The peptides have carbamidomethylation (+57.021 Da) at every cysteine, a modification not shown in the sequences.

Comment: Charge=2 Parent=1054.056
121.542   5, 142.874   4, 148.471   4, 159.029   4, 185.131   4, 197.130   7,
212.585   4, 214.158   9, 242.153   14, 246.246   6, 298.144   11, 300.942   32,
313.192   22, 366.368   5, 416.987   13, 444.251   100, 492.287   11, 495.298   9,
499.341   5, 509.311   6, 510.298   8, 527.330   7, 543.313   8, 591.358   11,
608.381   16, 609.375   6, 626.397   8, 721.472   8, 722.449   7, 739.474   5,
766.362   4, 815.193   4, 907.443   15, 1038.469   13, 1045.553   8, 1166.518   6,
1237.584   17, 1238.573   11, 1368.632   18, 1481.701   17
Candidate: QLALTVIMAQMGCFVPAEK (99%)
Matched intensity: 72%
Backbone bonds with an ion: 11 of 18
Taxon: Carnobacterium maltaromaticum
Peak labels:
LA internal: 185.131
VP internal: 197.130
a2: 214.158
b2: 242.153
PAE internal: 298.144
b3: 313.192
y4: 444.251
b5-18: 509.311
b5-17: 510.298
b5: 527.330
y5: 543.313
b6-18: 608.381
b6-17: 609.375
b6: 626.397
b7-18: 721.472
b7-17: 722.449
b7: 739.474
y8: 907.443
y9: 1038.469
p-17(2+): 1045.553
y10: 1166.518
y11: 1237.584
y12: 1368.632
y13: 1481.701

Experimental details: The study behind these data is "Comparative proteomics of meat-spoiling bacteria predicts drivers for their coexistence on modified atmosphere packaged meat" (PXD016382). Sample conditions: material: bacterial cells; medium: meat simulation medium; time: exponential growth phase. Proteolysis: trypsin. Peptides were fragmented with HCD and the spectra were recorded on Q Exactive HF-X.